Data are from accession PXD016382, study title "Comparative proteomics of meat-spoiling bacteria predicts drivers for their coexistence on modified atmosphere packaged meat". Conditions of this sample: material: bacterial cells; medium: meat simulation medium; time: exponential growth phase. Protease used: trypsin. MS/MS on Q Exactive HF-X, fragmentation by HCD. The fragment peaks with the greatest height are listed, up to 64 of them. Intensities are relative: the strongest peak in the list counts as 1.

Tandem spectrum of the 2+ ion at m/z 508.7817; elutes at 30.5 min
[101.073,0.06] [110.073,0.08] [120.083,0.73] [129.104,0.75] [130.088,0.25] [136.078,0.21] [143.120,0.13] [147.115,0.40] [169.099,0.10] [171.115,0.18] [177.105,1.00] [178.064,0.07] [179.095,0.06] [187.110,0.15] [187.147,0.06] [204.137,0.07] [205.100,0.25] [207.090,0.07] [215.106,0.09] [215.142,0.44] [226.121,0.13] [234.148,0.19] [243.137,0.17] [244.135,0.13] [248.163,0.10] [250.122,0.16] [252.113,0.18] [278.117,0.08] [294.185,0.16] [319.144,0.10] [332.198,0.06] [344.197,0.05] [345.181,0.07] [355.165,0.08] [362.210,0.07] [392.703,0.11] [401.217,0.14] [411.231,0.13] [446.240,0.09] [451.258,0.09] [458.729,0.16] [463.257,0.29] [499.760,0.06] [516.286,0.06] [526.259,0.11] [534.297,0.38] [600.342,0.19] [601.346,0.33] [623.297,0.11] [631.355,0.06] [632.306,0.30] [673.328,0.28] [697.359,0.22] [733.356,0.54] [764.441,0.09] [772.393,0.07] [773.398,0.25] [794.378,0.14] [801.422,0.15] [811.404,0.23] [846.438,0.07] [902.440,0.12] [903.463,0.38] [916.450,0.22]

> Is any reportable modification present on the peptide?
Modifications to report: none.

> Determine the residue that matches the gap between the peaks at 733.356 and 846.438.
With a residue mass of 113.084, leucine or isoleucine (L/I) matches the gap of 113.082.

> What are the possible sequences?
1. IGITGENGAGK (prob. 90%)

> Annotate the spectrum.
y1-H2O = 129.104, y8 = 733.356, y1 = 147.115, y10 = 903.463, y7 = 632.306, y1-NH3 = 130.088, b2 = 171.115, y2-NH3 = 187.110, a2 = 143.120, y5 = 446.240, y9 = 846.438, y2 = 204.137, y4 = 332.198
Probable second peptide in the scan: GFNYATQSK, 2+, precursor 508.25. Ions: b2 = 205.100, y2 = 234.148, b3 = 319.144, y3 = 362.210, y4 = 463.257, y5 = 534.297, y6 = 697.359, y7 = 811.404